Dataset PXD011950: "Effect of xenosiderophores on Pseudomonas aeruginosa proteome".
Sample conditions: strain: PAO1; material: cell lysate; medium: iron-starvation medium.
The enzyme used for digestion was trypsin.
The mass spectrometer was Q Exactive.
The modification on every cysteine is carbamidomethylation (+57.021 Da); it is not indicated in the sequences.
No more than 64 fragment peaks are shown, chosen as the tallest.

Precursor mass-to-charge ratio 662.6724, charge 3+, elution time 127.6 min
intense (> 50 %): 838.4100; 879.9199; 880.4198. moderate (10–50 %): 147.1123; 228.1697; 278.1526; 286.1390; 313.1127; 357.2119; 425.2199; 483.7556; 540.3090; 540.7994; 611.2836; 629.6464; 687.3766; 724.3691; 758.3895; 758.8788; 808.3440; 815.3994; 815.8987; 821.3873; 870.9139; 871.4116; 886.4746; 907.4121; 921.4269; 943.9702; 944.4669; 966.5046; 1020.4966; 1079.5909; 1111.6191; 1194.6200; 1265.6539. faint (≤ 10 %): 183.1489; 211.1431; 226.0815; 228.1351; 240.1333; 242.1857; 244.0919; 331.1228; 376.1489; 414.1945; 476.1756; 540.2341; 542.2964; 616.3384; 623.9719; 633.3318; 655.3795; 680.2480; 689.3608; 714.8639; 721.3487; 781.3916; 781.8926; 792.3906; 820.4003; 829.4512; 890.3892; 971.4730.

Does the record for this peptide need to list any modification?
No, none to report.

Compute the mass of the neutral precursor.
It comes to 1984.995 Da, via (m/z − 1.00728) × 3.

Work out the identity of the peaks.
m/z 147.1123: y1
m/z 278.1526: y2
m/z 425.2199: y3
m/z 611.2836: y5
m/z 724.3691: y6
m/z 838.4100: y7
m/z 966.5046: y8
m/z 483.7556: y8(2+)
m/z 1079.5909: y9
m/z 1194.6200: y10
m/z 1265.6539: y11
m/z 633.3318: y11(2+)
m/z 714.8639: y12(2+)
m/z 815.3994: y14(2+)
m/z 879.9199: y15(2+)
m/z 943.9702: y16(2+)
m/z 629.6464: y16(3+)
m/z 228.1697: b2
m/z 357.2119: b3
m/z 721.3487: b6
m/z 792.3906: b7
m/z 907.4121: b8
m/z 1020.4966: b9
m/z 781.3916: b14(2+)
m/z 820.4003: y7-H2O
m/z 821.3873: y7-NH3
m/z 870.9139: y15-H2O(2+)
m/z 871.4116: y15-NH3(2+)
m/z 211.1431: b2-NH3
m/z 890.3892: b8-NH3
m/z 226.0815: EN-H2O internal
m/z 228.1351: NL internal
m/z 242.1857: IK internal
m/z 244.0919: EN internal
m/z 313.1127: ENS-H2O internal
m/z 331.1228: ENS internal
m/z 414.1945: NLAD internal
m/z 781.8926: b14(2+) 13C
m/z 815.8987: y14(2+) 13C
m/z 880.4198: y15(2+) 13C
m/z 944.4669: y16(2+) 13C

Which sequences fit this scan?
VKENSYADIKNLADFMK
Match confidence: 0.99
Could also be: none